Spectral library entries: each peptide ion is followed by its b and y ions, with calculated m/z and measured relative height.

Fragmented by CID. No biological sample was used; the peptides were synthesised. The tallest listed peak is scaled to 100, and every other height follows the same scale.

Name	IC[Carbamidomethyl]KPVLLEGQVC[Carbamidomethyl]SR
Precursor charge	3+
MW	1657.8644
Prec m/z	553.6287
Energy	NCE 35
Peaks
pic 175.119 / 3 y1
pic 261.129 / 5 y4 2+
pic 262.151 / 13 y2
pic 274.122 / 14 b2
pic 325.158 / 6 y5 2+
pic 353.669 / 14 y6 2+
pic 356.215 / 10 b6 2+
pic 402.217 / 6 b3
pic 412.757 / 38 b7 2+
pic 418.190 / 10 y7 2+
pic 422.182 / 98 y3
pic 474.732 / 16 y8 2+
pic 477.278 / 42 b8 2+
pic 499.270 / 2 b4
pic 505.789 / 26 b9 2+
pic 521.250 / 71 y4
pic 531.274 / 8 y9 2+
pic 569.818 / 33 b10 2+
pic 598.338 / 11 b5
pic 619.352 / 30 b11 2+
pic 629.335 / 13 y11 2+
pic 649.309 / 31 y5
pic 693.382 / 51 y12 2+
pic 699.368 / 7 b12 2+
pic 706.330 / 100 y6
pic 711.422 / 35 b6
pic 742.884 / 4 b13 2+
pic 773.397 / 37 y13 2+
pic 824.506 / 27 b7
pic 835.373 / 47 y7
pic 948.457 / 6 y8
pic 953.549 / 15 b8
pic 1010.570 / 5 b9
pic 1138.629 / 2 b10

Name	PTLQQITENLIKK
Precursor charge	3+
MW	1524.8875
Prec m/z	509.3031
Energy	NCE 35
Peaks
pic 199.108 / 7 b2
pic 275.208 / 4 y2
pic 308.213 / 5 y5 2+
pic 312.192 / 1 b3
pic 388.292 / 7 y3
pic 423.258 / 16 y7 2+
pic 440.250 / 9 b4
pic 479.800 / 5 y8 2+
pic 501.376 / 4 y4
pic 543.830 / 6 y9 2+
pic 568.309 / 28 b5
pic 607.859 / 14 y10 2+
pic 615.419 / 13 y5
pic 664.401 / 100 y11 2+
pic 681.393 / 10 b6
pic 714.925 / 89 y12 2+
pic 744.461 / 16 y6
pic 782.441 / 2 b7
pic 845.509 / 32 y7
pic 911.483 / 2 b8
pic 958.593 / 4 y8
pic 1025.526 / 3 b9
pic 1086.652 / 2 y9
pic 1138.610 / 2 b10
pic 1251.694 / 1 b11

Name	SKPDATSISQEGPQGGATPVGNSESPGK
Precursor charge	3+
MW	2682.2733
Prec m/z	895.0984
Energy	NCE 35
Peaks
pic 301.187 / 7 y3
pic 388.219 / 6 y4
pic 428.214 / 1 b4
pic 486.243 / 12 y10 2+
pic 499.251 / 3 b5
pic 517.262 / 2 y5
pic 536.767 / 7 y11 2+
pic 600.299 / 5 b6
pic 601.288 / 2 b12 2+
pic 604.294 / 6 y6
pic 629.307 / 3 y14 2+
pic 687.331 / 4 b7
pic 713.844 / 5 b14 2+
pic 718.337 / 4 y7
pic 741.863 / 27 y16 2+
pic 770.374 / 15 y17 2+
pic 770.866 / 17 b16 2+
pic 775.358 / 28 y8
pic 800.415 / 23 b8
pic 806.384 / 9 b17 2+
pic 834.895 / 9 y18 2+
pic 856.908 / 33 b18 2+
pic 874.427 / 8 y9
pic 942.440 / 26 y20 2+
pic 954.969 / 5 b20 2+
pic 971.479 / 100 y10
pic 983.479 / 2 b21 2+
pic 998.982 / 2 y21 2+
pic 1015.505 / 7 b10
pic 1040.501 / 6 b22 2+
pic 1042.498 / 6 y22 2+
pic 1072.527 / 30 y11
pic 1084.017 / 4 b23 2+
pic 1093.022 / 2 y23 2+
pic 1128.541 / 4 y24 2+
pic 1143.564 / 7 y12
pic 1144.548 / 20 b11
pic 1148.538 / 8 b24 2+
pic 1192.054 / 18 b25 2+
pic 1200.585 / 12 y13
pic 1201.570 / 19 b12
pic 1234.580 / 30 y26 2+
pic 1240.580 / 4 b26 2+
pic 1257.607 / 16 y14
pic 1269.091 / 2 b27 2+
pic 1426.681 / 4 b14
pic 1483.702 / 3 b15
pic 1539.740 / 2 y17
pic 1540.724 / 2 b16
pic 1611.761 / 3 b17
pic 1712.809 / 4 b18

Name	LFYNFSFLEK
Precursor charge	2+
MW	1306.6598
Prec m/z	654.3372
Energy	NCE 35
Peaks
pic 261.160 / 21 b2
pic 276.155 / 2 y2
pic 389.239 / 5 y3
pic 424.223 / 5 b3
pic 524.261 / 14 y8 2+
pic 536.308 / 9 y4
pic 538.266 / 6 b4
pic 597.795 / 8 y9 2+
pic 623.340 / 27 y5
pic 685.334 / 7 b5
pic 770.408 / 16 y6
pic 772.366 / 3 b6
pic 884.451 / 28 y7
pic 919.435 / 2 b7
pic 1032.519 / 3 b8
pic 1047.515 / 100 y8
pic 1161.562 / 4 b9
pic 1194.583 / 3 y9

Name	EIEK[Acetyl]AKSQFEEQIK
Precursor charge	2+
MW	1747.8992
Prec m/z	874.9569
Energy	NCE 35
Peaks
pic 260.197 / 7 y2
pic 372.177 / 6 b3
pic 388.255 / 6 y3
pic 414.727 / 3 b7 2+
pic 478.756 / 2 b8 2+
pic 517.298 / 21 y4
pic 542.282 / 15 b4
pic 568.801 / 7 y9 2+
pic 604.320 / 5 y10 2+
pic 613.319 / 29 b5
pic 616.812 / 7 b10 2+
pic 646.341 / 17 y5
pic 681.333 / 11 b11 2+
pic 689.372 / 52 y11 2+
pic 741.414 / 5 b6
pic 745.362 / 12 b12 2+
pic 753.894 / 34 y12 2+
pic 793.409 / 31 y6
pic 801.904 / 25 b13 2+
pic 810.436 / 30 y13 2+
pic 828.446 / 7 b7
pic 921.468 / 8 y7
pic 956.505 / 10 b8
pic 1008.500 / 100 y8
pic 1103.573 / 9 b9
pic 1136.595 / 58 y9
pic 1207.632 / 47 y10
pic 1232.616 / 15 b10
pic 1361.658 / 16 b11
pic 1377.737 / 3 y11
pic 1489.717 / 8 b12
pic 1602.801 / 8 b13